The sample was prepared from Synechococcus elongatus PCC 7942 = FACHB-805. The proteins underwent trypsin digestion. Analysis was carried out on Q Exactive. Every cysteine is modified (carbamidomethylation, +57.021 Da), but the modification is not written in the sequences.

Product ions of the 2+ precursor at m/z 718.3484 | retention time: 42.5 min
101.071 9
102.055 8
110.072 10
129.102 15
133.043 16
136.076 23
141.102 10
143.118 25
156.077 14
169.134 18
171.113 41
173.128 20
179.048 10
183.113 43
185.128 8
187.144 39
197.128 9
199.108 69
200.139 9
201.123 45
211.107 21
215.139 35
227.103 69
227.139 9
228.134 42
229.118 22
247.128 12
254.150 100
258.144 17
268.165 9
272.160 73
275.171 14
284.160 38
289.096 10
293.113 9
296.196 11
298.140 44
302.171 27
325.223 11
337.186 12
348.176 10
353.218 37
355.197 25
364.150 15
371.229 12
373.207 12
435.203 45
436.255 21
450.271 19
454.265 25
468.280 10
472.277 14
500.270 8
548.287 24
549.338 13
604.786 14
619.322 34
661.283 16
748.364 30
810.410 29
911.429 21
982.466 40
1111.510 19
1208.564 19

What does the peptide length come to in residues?
Length: 12 residues.

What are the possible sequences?
INPEAYEALCQK
P(correct): 99%

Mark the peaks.
275.17: y(2)
435.20: y(3)
548.29: y(4)
619.32: y(5)
748.36: y(6)
911.43: y(7)
982.47: y(8)
1111.51: y(9)
1208.56: y(10)
604.79: y(10)^2+
228.13: b(2)
129.10: y(1)-18
258.14: y(2)-17
211.11: b(2)-17
200.14: a(2)
298.14: int PEA
364.15: int EAY
661.28: int PEAYEA
101.07: imm Q
102.06: imm E
133.04: imm C(cam)
136.08: imm Y

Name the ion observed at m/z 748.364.
m/z 748.364 is identified as y(6), representing the last 6 residues (EALCQK), charge 1+.

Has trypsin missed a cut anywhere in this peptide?
No, none.